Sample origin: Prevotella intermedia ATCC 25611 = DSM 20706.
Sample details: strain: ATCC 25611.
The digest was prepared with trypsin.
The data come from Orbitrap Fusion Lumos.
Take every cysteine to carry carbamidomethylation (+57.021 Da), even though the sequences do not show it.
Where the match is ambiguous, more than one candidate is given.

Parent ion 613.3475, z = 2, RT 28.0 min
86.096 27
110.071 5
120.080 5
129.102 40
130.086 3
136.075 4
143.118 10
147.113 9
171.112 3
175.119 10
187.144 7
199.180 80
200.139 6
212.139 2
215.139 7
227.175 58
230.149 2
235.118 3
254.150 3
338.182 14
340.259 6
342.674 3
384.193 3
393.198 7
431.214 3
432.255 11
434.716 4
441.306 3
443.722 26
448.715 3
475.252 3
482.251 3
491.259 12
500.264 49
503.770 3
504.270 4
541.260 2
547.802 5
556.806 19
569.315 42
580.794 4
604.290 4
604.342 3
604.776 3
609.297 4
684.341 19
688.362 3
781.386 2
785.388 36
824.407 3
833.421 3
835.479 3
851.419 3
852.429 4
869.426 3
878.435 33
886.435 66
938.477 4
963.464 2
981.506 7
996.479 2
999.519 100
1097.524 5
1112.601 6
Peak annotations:
y1	175.12
y4	432.26
y5	569.32
y6	684.34
y6²⁺	342.67
y7	785.39
y7²⁺	393.20
y8	886.44
y8²⁺	443.72
y9	999.52
y9²⁺	500.26
y10	1112.60
y10²⁺	556.81
b2	227.18
b3	340.26
b4	441.31
y7-H2O²⁺	384.19
y8-H2O²⁺	434.72
y9-H2O	981.51
y9-H2O²⁺	491.26
y10-H2O²⁺	547.80
a2	199.18
precursor-H2O²⁺	604.34
LT-CO internal	187.14
LT internal	215.14
LTTD internal	431.21
immonium L/I	86.10
immonium H	110.07
Potential peptides:
1. IILTTDHGSIR	99%
Modifications: none | Elemental formula: C53H92N16O17 | Calculated monoisotopic mass: 1224.6826 Da | Precursor mass error: -1.8 ppm | Share of listed intensity explained: 75% | Bonds covered: 8 of 10 | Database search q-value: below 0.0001 | Observed mass: 1224.680 Da | Order not shown by the fragments: G8-I10